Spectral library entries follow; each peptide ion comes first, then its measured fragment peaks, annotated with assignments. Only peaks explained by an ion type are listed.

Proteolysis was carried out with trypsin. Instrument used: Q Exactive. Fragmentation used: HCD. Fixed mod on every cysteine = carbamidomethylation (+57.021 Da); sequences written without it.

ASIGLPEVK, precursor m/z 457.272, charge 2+
129.102	41	y1-H2O
130.086	23	y1-NH3
131.081	29	a2
141.066	9	b2-H2O
147.112	31	y1
159.076	22	b2
228.170	7	y2-H2O
244.165	10	a3
246.180	53	y2
254.148	10	b3-H2O
258.145	7	int(SIG)
326.169	37	int(PEV)
357.214	8	y3-H2O
375.224	6	y3
397.206	8	int(GLPE)
472.275	100	y4
585.354	8	y5
642.381	73	y6
755.458	19	y7
Posterior probability: 99%

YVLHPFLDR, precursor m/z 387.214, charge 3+
110.071	52	imm H
112.087	1	imm R-NH3
120.080	5	imm F
136.075	100	imm Y
158.092	3	y1-NH3
175.118	25	y1
223.155	9	int(LH-CO)
235.120	3	int(HP)
235.143	18	a2
245.128	6	b2-H2O
251.149	27	int(LH)
263.138	2	b2
273.118	1	y2-NH3
290.144	3	y2
324.178	5	y5^2
350.217	7	int(VLH)
358.210	1	b3-H2O
383.701	6	y6-H2O^2
392.706	3	y6^2
403.228	7	y3
473.238	2	int(PFLD)
550.295	9	y4
629.334	2	y5-H2O
630.319	3	y5-NH3
647.348	48	y5
784.409	2	y6
Posterior probability: 99%

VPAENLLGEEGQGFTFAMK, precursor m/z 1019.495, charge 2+
120.080	63	imm F
129.102	36	y1-H2O
130.086	26	y1-NH3
141.102	31	int(PA-CO)
147.112	48	y1
169.097	63	int(PA)
169.133	49	a2
197.128	59	b2
200.139	9	int(NL-CO)
201.086	9	int(AE)
221.128	16	int(FT-CO)
228.134	14	int(NL)
244.092	20	int(EN)
249.123	12	int(FT)
268.165	34	b3
278.152	43	y2
298.139	100	int(PAE)
315.129	19	int(AEN)
320.159	16	int(TFA)
339.164	10	int(ENL-H2O)
341.216	10	int(NLL)
349.190	36	y3
357.176	16	int(ENL)
369.211	13	a4
397.207	26	b4
412.181	70	int(PAEN)
483.254	10	a5
494.225	29	b5-NH3
496.253	31	y4
511.249	33	b5
525.265	64	int(PAENL)
596.339	47	a6
597.302	26	y5
607.307	12	b6-NH3
624.333	33	b6
638.351	23	int(PAENLL)
720.385	10	b7-NH3
737.411	15	b7
801.397	31	y7
986.467	27	y9
1244.554	12	y11
1301.577	68	y12
1414.662	41	y13
Posterior probability: 99%

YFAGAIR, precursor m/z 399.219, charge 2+
120.081	38	imm F
129.066	2	int(AG)
136.075	100	imm Y
157.134	2	int(AI-CO)
158.092	3	y1-NH3
175.118	16	y1
185.128	1	int(AI)
200.103	5	int(AGA)
271.176	6	y2-NH3
276.134	2	int(FAG)
283.143	37	a2
288.201	1	y2
311.139	5	b2
313.186	2	int(AGAI)
342.214	3	y3-NH3
347.168	1	int(FAGA)
359.243	1	y3
416.260	16	y4
470.272	3	y5-NH3
487.297	53	y5
634.364	17	y6
Posterior probability: 99%